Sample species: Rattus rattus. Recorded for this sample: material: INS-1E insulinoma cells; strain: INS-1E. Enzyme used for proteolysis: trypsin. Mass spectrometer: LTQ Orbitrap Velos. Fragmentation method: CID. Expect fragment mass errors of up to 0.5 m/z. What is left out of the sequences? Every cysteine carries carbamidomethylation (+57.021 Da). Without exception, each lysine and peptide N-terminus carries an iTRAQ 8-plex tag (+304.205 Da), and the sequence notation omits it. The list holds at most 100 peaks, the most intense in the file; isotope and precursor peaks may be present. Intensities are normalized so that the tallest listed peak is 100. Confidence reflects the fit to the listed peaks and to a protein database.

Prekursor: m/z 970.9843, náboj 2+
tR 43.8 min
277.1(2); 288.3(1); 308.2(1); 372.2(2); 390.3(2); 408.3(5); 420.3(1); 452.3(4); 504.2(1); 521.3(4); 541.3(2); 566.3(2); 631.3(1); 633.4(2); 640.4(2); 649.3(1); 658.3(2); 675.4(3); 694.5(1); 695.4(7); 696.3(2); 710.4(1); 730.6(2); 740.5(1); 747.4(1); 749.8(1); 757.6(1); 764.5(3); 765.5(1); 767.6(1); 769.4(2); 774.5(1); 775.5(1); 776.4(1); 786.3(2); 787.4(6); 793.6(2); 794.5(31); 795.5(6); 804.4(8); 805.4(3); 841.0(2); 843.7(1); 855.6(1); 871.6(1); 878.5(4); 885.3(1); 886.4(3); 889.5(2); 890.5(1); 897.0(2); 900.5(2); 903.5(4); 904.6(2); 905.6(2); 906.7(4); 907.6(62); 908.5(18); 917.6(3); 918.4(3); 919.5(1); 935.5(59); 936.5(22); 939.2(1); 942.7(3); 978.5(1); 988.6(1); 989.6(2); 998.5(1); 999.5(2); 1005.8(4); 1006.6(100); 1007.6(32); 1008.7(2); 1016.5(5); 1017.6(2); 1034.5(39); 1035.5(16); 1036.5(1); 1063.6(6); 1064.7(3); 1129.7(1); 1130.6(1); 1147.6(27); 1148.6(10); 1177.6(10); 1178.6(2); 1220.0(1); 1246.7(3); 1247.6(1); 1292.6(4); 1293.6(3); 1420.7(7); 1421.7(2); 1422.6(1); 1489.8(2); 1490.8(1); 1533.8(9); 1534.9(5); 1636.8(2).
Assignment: M(+15.99)NEVIVGNDQLM(+15.99)EI
Chance of being right: 99%
Modifications: oxidation on M1 and oxidation on M12 | Molecular formula: C74[13C]7H137N20[15N]O29S2 | Mass error: +0.1 ppm | Backbone bonds with an ion: 10 of 13 | Order taken from the database: N2-E3, M12-I14
Labelled peaks: y3 (408.3); y4 (521.3); y6 (764.5); y7 (878.5); y8 (935.5); y9 (1034.5); y10 (1147.6); y11 (1246.7); b1 (452.3); b3 (695.4); b4 (794.5); b5 (907.6); b6 (1006.6); b7 (1063.6); b8 (1177.6); b9 (1292.6); b10 (1420.7); b11 (1533.8); y3-H2O (390.3); y8-H2O (917.6); y8-NH3 (918.4); y9-H2O (1016.5); b5-H2O (889.5); b6-NH3 (989.6); b3 iso1 (696.3); y6 iso1 (765.5); b4 iso1 (795.5); b5 iso1 (908.5); y8-NH3 iso1 (919.5); y8 iso1 (936.5); b6 iso1 (1007.6); y9-H2O iso1 (1017.6); y9 iso1 (1035.5); b7 iso1 (1064.7); y10 iso1 (1148.6); b8 iso1 (1178.6); y11 iso1 (1247.6); b9 iso1 (1293.6); b10 iso1 (1421.7); b11 iso1 (1534.9)